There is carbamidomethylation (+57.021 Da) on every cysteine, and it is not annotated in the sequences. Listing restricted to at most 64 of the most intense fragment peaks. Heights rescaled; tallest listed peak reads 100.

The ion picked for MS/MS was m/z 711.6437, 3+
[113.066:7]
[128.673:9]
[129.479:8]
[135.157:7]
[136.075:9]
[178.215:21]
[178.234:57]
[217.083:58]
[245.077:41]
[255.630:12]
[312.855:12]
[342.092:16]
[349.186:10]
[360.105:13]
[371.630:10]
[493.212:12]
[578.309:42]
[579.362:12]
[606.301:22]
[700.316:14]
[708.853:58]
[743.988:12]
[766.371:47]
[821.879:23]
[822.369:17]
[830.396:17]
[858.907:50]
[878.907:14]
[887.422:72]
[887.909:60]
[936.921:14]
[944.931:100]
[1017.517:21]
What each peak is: y4 (579.362); y8 (1017.517); y12++ (708.853); y13++ +D (766.371); y14++ +Q (830.396); y15++ +G (858.907); y16++ +G (887.422); y17++ +D (944.931); b2 +DE (245.077); b3 +D (360.105); y14-NH3++ (821.879); y16-NH3++ (878.907); b3-H2O (342.092); a2 (217.083); imm. Y (136.075)
Proposed sequence: DEDGGQDGDQVGHEDLYKR
Confidence: 90%
Close rivals: none in contention
Monoisotopic mass: 2131.9043 Da; Precursor error: +2.3 ppm; Explained intensity: 61%; Bonds covered: 8 of 18; Stretches of unproven order: D1-E2, G8-V11, G12-D15, L16-R19

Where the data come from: Material from Mus musculus was analysed. Proteins were subjected to digestion with trypsin. MS/MS on Orbitrap Fusion Lumos, fragmentation by HCD.